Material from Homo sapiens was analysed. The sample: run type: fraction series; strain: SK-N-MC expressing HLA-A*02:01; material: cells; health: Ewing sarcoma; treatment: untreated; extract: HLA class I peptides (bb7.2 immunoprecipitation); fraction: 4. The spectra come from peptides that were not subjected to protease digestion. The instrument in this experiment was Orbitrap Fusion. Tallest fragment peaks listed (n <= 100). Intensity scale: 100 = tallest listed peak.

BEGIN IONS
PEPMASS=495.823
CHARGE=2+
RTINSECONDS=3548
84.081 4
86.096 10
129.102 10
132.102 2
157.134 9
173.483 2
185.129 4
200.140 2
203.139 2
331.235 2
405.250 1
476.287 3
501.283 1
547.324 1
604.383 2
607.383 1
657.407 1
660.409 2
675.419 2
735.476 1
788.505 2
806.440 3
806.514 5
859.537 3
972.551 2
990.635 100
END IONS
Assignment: ALAKYLKAL - 0.99
Formula: C48H83N11O11
Calculated mass: 989.6274 Da
Matched intensity: 86%
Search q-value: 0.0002
Assigned peaks:
84.081,imm. K-NH3
86.096,imm. L/I
132.102,y1
157.134,a2
185.129,b2
203.139,y2
331.235,y3
405.250,int. KYL
476.287,int. LAKY
547.324,b5
607.383,y5
660.409,b6
735.476,y6
788.505,b7
806.514,y7
859.537,b8
990.635,precursor